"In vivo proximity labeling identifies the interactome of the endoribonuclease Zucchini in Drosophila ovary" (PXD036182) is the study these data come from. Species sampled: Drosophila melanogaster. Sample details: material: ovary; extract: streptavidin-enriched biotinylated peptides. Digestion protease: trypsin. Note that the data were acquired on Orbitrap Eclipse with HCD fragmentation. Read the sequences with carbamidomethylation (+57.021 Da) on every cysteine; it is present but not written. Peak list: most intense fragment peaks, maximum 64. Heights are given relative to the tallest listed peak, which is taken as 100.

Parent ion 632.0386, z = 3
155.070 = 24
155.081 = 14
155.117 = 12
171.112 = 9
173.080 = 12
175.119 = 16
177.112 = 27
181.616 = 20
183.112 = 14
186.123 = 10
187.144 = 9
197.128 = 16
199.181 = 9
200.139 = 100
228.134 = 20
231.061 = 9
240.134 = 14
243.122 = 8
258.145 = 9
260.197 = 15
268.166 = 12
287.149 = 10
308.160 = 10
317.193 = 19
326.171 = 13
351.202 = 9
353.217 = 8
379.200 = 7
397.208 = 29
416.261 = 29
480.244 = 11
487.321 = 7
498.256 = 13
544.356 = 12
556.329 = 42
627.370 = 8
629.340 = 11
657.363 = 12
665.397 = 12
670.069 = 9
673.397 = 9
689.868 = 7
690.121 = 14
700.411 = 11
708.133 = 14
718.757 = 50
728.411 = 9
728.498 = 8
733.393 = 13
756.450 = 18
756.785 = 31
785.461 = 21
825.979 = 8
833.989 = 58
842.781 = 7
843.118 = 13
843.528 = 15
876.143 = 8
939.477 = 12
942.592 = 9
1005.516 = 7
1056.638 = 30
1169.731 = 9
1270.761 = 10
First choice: NIPGIETINVDKLNLLK [99%]
Modifications: none
Theoretical neutral mass: 1893.0935 Da
Explained intensity: 42%
Bond coverage: 12 of 16
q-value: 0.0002
Residues the ladder does not order: N1-I2, G4-I5, K12-L13, L16-K17
Annotated peaks:
155.070 = 24 (?)
155.081 = 14 (?)
155.117 = 12 (?)
171.112 = 9 (?)
173.080 = 12 (?)
175.119 = 16 (?)
177.112 = 27 (?)
181.616 = 20 (?)
183.112 = 14 (?)
186.123 = 10 (?)
187.144 = 9 (y3 2+)
197.128 = 16 (?)
199.181 = 9 (?)
200.139 = 100 (a2)
228.134 = 20 (b2)
231.061 = 9 (?)
240.134 = 14 (?)
243.122 = 8 (?)
258.145 = 9 (?)
260.197 = 15 (y2)
268.166 = 12 (internal-IPG)
287.149 = 10 (?)
308.160 = 10 (b3-NH3)
317.193 = 19 (?)
326.171 = 13 (?)
351.202 = 9 (?)
353.217 = 8 (?)
379.200 = 7 (?)
397.208 = 29 (internal-PGIE)
416.261 = 29 (?)
480.244 = 11 (?)
487.321 = 7 (y4)
498.256 = 13 (internal-PGIET)
544.356 = 12 (?)
556.329 = 42 (y15 3+)
627.370 = 8 (y11-NH3 2+)
629.340 = 11 (?)
657.363 = 12 (?)
665.397 = 12 (?)
670.069 = 9 (?)
673.397 = 9 (?)
689.868 = 7 (?)
690.121 = 14 (?)
700.411 = 11 (y12 2+)
708.133 = 14 (?)
718.757 = 50 (?)
728.411 = 9 (?)
728.498 = 8 (y6)
733.393 = 13 (?)
756.450 = 18 (?)
756.785 = 31 (?)
785.461 = 21 (y14 2+)
825.979 = 8 (?)
833.989 = 58 (y15 2+)
842.781 = 7 (?)
843.118 = 13 (?)
843.528 = 15 (y7)
876.143 = 8 (?)
939.477 = 12 (?)
942.592 = 9 (y8)
1005.516 = 7 (?)
1056.638 = 30 (y9)
1169.731 = 9 (y10)
1270.761 = 10 (y11)